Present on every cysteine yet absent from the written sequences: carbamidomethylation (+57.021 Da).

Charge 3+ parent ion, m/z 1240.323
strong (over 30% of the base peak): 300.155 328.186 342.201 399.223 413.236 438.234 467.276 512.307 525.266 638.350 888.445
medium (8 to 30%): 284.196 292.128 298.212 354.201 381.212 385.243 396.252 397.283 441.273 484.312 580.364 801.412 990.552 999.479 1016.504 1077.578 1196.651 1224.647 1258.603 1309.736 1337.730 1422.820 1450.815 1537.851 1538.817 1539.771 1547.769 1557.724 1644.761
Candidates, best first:
1. VLDLAIPVNRPGQLQSFLLSGNQNQQSYLSGFSK (probable, 90%)
Mods: none
Formula: C166H264N46O51
Calculated monoisotopic mass: 3717.9479 Da
Explained intensity: 65%
Bond coverage: 13 of 33
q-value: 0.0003
Order not shown by the fragments: V1-D3, I6-L19, G21-Q23, N24-Q25, F32-K34
Annotated peaks: 292.128 is int SGF, 298.212 is int LAI, 300.155 is int DLA, 328.186 is b3+, 342.201 is int LDL, 381.212 is y3+, 413.236 is int LDLA, 438.234 is y4+, 441.273 is b4+, 484.312 is a5+, 512.307 is b5+, 525.266 is y5+, 638.350 is y6+, 801.412 is y7+, 888.445 is y8+, 999.479 is y9-NH3+, 1016.504 is y9+, 1258.603 is y11+, 1557.724 is y14+, 1644.761 is y15+

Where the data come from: Proteolytic enzyme: trypsin. The method of fragmentation was HCD.